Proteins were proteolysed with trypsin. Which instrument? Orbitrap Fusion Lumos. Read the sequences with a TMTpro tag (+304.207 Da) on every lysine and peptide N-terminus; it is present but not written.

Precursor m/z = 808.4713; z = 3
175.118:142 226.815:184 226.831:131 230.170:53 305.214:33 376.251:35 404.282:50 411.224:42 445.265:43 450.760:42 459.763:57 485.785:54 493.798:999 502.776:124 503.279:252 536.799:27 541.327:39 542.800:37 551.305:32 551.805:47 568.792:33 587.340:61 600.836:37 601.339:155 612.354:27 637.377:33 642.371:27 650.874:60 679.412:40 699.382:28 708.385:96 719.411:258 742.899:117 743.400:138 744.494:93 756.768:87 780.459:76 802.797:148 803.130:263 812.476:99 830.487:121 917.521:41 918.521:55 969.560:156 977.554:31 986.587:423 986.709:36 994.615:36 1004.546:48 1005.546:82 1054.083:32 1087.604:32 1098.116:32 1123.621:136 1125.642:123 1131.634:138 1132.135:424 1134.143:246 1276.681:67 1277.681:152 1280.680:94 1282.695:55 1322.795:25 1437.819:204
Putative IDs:
1. AKGQ[Deamidated]SLQDPFLNALRR (probable)
Modified residues: deamidation on Q4
Molecular formula: C95[13C]14H181N27[15N]4O30
Error: -0.9 ppm
Matched intensity: 40%
Bonds covered: 6 of 15
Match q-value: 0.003
Neutral mass: 2422.392 Da
Residues the ladder does not order: K2-Q4, L6-Q7, P9-R15
Annotated peaks: y1 175.118, cleaved tag 305.214, b1 376.251, y8 2+ 493.798, b5 2+ 541.327, y9-NH3 2+ 542.800, y9 2+ 551.305, y5-NH3 612.354, b8 2+ 719.411, prec-NH3 3+ 802.797, prec-NH3 3+ M+1 803.130, y8-NH3 969.560, y8 986.587, b4 994.615, b7 1322.795, b8 1437.819